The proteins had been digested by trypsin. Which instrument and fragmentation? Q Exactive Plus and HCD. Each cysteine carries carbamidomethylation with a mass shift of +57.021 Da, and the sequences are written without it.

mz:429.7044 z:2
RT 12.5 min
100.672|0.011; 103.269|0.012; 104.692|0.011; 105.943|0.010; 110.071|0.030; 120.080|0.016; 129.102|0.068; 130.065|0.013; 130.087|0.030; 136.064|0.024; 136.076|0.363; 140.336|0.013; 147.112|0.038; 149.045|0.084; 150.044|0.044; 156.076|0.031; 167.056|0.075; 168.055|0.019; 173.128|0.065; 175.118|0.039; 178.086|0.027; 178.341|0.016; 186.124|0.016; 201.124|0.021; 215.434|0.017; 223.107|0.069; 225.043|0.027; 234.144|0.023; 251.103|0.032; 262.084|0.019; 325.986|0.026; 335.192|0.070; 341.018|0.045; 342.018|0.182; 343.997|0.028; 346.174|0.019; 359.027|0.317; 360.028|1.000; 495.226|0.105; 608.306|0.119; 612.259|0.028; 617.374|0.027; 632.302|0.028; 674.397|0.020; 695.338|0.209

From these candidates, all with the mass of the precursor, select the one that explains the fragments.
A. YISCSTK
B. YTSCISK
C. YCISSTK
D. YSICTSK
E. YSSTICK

Option D: YSICTSK. b and y ions that find a matching peak: 4 for A, 3 for B, 3 for C, 7 for D and 4 for E.

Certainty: confident
Annotation: 147.112 = y(1) | 234.144 = y(2) | 335.192 = y(3) | 495.226 = y(4) | 608.306 = y(5) | 695.338 = y(6) | 251.103 = b(2) | 129.102 = y(1)-18 | 130.087 = y(1)-17 | 346.174 = b(3)-18 | 223.107 = a(2) | 136.076 = imm(Y)